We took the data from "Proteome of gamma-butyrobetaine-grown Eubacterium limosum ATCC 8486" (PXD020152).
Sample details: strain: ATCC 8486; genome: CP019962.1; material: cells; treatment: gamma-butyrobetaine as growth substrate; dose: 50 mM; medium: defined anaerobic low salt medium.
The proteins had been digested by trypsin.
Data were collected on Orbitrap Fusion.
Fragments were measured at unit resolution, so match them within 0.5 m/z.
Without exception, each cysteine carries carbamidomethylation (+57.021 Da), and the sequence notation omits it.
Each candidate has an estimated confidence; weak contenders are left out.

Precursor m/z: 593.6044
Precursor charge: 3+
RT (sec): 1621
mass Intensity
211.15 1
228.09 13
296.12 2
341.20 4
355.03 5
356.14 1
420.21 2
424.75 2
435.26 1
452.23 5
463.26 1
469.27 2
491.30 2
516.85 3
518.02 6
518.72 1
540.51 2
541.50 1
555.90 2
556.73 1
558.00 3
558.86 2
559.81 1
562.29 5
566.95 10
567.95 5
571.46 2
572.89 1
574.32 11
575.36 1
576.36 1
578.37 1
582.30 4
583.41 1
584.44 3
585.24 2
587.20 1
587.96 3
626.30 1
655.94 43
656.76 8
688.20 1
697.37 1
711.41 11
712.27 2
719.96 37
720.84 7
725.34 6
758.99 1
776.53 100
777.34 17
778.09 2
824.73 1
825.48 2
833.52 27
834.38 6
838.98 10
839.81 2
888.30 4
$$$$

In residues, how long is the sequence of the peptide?
A total of 14 residues.

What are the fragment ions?
516.85 y8^2
574.32 y9^2
655.94 y10^2
719.96 y11^2
776.53 y12^2
833.52 y13^2
228.09 b2
341.20 b3
452.23 b4-NH3
725.34 b12-H2O^2

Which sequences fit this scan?
1. INIQYDALCSECHR [99%]

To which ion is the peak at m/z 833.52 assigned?
The ion observed at m/z 833.52 is y13^2. It represents the last 13 residues (NIQYDALCSECHR), charge 2+.

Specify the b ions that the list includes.
b2 and b3.

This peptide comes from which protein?
Uncharacterized protein (B2M23_12390, A0AAC9QV90), residues 26 to 39 (shared; other genes: 1).